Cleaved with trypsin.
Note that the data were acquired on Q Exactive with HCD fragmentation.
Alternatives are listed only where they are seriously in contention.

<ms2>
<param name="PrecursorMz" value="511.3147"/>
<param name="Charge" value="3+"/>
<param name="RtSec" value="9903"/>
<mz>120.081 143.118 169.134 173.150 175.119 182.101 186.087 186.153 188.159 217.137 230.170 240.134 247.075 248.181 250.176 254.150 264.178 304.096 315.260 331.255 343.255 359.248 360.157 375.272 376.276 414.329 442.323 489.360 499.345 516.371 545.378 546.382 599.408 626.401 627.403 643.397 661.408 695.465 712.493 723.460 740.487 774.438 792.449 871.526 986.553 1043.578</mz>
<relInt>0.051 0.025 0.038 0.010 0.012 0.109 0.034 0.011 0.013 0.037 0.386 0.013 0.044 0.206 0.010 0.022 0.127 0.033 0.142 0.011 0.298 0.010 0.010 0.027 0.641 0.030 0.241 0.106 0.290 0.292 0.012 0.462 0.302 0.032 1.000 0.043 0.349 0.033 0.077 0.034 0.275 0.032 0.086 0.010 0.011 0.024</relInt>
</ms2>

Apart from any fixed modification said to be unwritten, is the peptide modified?
Yes, record a TMT 6/10/11-plex tag on the N-terminus and a TMT 6/10/11-plex tag on K10.

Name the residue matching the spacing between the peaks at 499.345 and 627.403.
The interval measures 128.058 and matches glutamine (Q), residue mass 128.059.

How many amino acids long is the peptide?
Peptide length = 10 residues.

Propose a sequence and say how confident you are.
[+229.1629]-IVGQLMDGLK[+229.1629] (prob. 0.99)

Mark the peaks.
y1 (376.276), y2 (489.360), y3 (546.382), y4 (661.408), y5 (792.449), b1 (343.255), b2 (442.323), b3 (499.345), b4 (627.403), b5 (740.487), b6 (871.526), b7 (986.553), b8 (1043.578), y1-NH3 (359.248), y4-H2O (643.397), y5-H2O (774.438), b5-NH3 (723.460), a1 (315.260), a2 (414.329), a4 (599.408), a5 (712.493), int. GQ (186.087), int. MD (247.075), int. MDG (304.096), int. LMD (360.157), intact tag (230.170)

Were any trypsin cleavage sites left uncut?
No, none.

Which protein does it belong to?
Autotaxin (ENPP2, Q13822), residues 335 to 344.

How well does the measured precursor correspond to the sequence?
The calculated m/z comes out at 511.3143, for an error of +0.9 ppm.